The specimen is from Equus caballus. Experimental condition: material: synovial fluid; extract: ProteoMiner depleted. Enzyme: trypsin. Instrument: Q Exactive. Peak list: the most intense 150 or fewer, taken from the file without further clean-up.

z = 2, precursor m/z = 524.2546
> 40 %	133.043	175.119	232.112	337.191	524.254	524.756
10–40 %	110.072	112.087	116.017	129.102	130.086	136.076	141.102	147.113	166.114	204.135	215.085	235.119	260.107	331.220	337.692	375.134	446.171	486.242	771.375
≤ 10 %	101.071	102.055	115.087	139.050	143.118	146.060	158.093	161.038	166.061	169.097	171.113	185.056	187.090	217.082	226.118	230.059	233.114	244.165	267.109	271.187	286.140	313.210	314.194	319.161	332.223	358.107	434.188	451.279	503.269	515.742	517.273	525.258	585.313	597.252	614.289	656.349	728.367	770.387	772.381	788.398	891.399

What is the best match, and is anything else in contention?
1. C[Carbamidomethyl]VDAVGDRR (secure)

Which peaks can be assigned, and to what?
  232.112 a2+
  175.119 y1+
  524.254 prec++
  337.191 y6++
  133.043 a1+
  524.756 prec++ isotope
  375.134 b3+
  331.220 y2+
  337.692 y6++ isotope
  771.375 y7-NH3+
  260.107 b2+
  486.242 y4-NH3+
  112.087 immonium R-NH3
  446.171 b4+
  314.194 y2-NH3+
  656.349 y6-NH3+
  525.258 prec++ 2nd isotope
  772.381 y7-NH3+ isotope
  313.210 y2-H2O+
  143.118 int(AV-CO)
  585.313 y5-NH3+
  503.269 y4+
  770.387 y7-H2O+
  233.114 a2+ isotope
  171.113 int(AV)
  332.223 y2+ isotope
  788.398 y7+
  158.093 y1-NH3+
  286.140 int(VDA)
  515.742 prec-NH3++